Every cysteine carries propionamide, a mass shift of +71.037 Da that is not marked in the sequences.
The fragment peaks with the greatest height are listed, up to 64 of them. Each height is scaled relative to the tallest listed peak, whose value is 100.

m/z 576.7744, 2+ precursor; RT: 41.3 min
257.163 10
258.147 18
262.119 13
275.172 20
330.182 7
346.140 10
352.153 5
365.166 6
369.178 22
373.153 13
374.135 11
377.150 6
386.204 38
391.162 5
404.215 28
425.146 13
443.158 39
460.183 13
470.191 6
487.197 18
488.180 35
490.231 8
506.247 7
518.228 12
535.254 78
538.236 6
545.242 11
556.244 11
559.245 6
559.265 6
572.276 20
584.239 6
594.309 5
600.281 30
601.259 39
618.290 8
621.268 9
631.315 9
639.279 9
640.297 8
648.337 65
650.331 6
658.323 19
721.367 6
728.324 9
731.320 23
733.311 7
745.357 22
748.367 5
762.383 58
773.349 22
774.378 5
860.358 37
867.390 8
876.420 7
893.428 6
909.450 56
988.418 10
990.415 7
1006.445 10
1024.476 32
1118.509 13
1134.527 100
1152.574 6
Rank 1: QDFNLMEQK
P(correct): 99%
Not ruled out: n/a
Modified residues: none
Molecular formula: C49H77N13O17S
Calculated monoisotopic mass: 1151.5281 Da
Precursor error: +5.3 ppm
Matched intensity: 60%
Bond coverage: 7 of 8
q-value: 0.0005
From protein: Beta-adducin (ADD2, P35612)
Species: Homo sapiens
Precursor neutral mass: 1151.534 Da
Order taken from the database: Q8-K9
Annotated peaks: 257.16 y2-18, 258.15 y2-17, 262.12 int. FN, 275.17 y2, 373.15 b3-18, 374.14 b3-17, 386.20 y3-18, 391.16 b3, 404.22 y3, 487.20 b4-18, 488.18 b4-17, 490.23 int. DFNL, 506.25 int. FNLM, 518.23 y4-17, 535.25 y4, 600.28 b5-18, 601.26 b5-17, 618.29 b5, 631.32 y5-17, 648.34 y5, 731.32 b6-18, 745.36 y6-17, 762.38 y6, 860.36 b7-18, 909.45 y7, 988.42 b8-18, 1024.48 y8

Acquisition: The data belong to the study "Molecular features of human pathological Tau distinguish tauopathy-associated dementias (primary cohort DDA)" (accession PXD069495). The sample was prepared from Homo sapiens. Conditions of this sample: material: cerebral cortex; clinical group: chronic traumatic encephalopathy; extract: sarkosyl-insoluble fraction. Digest: trypsin. The data come from timsTOF Pro.